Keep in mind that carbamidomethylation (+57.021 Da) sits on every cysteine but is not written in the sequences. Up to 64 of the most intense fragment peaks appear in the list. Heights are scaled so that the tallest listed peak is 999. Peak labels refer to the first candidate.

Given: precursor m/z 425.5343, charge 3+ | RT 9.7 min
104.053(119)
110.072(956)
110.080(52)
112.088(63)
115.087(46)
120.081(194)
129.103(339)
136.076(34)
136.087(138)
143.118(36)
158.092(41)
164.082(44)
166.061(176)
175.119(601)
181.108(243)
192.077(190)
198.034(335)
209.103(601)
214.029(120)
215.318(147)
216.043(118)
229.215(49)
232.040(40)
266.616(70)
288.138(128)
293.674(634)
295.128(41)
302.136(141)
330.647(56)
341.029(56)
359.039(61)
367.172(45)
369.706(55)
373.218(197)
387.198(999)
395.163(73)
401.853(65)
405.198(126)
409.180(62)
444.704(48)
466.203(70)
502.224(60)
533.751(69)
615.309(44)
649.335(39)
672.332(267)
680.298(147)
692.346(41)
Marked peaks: 175.119 (y1); 387.198 (y3); 502.224 (y4); 615.309 (y5); 672.332 (y6); 405.198 (y7 2+); 533.751 (y10 2+); 401.853 (y11 3+); 209.103 (b2); 466.203 (b5); 302.136 (b6 2+); 330.647 (b7 2+); 444.704 (b9 2+); 158.092 (y1-NH3); 181.108 (a2); 110.072 (imm(H)); 112.088 (imm(R-NH3))
Best hit: AHAADHGLDPDR, 99%
Modifications: none; Elemental formula: C52H79N19O19; Monoisotopic mass: 1273.5800 Da; Mass error: +0.9 ppm; Explained intensity: 54%; Cleavages seen: 8 of 11; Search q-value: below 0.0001; Protein match: BD-FAE-like domain-containing protein (FRAAL4242, Q0RHY9); Protein positions: 162-173; Observed mass: 1273.581 Da; Order not fixed by the main ion series: A3-D5, P10-D11

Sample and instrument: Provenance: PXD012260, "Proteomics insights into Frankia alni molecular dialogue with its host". Material from Frankia alni ACN14a was analysed. Proteins briefly run into SDS-PAGE, excised as a single band, trypsin-digested; peptides analysed by nanoLC-MS/MS on a Q Exactive HF. Sample conditions: strain: ACN14a. Enzymatic digestion was performed using trypsin.